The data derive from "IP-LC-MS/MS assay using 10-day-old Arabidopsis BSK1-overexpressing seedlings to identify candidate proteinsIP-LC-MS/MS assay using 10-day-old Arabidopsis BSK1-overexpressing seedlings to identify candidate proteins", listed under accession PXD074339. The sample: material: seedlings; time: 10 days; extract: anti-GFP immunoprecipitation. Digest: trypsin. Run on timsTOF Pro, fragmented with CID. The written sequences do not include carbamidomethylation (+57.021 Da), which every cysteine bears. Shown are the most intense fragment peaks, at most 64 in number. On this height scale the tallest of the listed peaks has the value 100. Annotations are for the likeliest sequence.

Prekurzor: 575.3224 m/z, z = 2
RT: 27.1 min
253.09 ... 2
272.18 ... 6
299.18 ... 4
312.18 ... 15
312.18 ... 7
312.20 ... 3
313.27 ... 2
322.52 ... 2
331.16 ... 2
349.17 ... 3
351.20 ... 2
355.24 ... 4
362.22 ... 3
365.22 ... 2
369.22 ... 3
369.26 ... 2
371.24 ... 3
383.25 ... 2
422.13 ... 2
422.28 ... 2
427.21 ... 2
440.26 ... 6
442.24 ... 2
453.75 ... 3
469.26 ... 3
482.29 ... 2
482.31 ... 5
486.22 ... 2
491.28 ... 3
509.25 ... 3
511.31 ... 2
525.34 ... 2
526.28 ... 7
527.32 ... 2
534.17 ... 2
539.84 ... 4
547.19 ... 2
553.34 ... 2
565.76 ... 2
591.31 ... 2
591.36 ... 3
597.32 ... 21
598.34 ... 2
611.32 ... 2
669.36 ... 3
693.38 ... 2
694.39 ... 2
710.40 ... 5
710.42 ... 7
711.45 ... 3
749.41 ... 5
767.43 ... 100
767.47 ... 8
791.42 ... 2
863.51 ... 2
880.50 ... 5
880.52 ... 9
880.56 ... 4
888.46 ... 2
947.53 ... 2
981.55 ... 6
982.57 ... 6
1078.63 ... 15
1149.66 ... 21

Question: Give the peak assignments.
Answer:
- y2, 312.18
- int. PTI, 312.20
- int. IGIA, 355.24
- b4-H2O, 365.22
- y3, 427.21
- y9++, 491.28
- y4-NH3, 509.25
- a6, 525.34
- y4, 526.28
- b6, 553.34
- y5, 597.32
- y6-NH3, 693.38
- y6, 710.40
- y7-H2O, 749.41
- y7, 767.43
- y8, 880.50
- y9, 981.55
- y9 13C, 982.57
- y10, 1078.63

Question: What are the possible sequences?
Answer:
  APTIGIAVDHR | 99%

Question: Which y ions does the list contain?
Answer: y2, y3, y4, y5, y6, y7, y8, y9 and y10.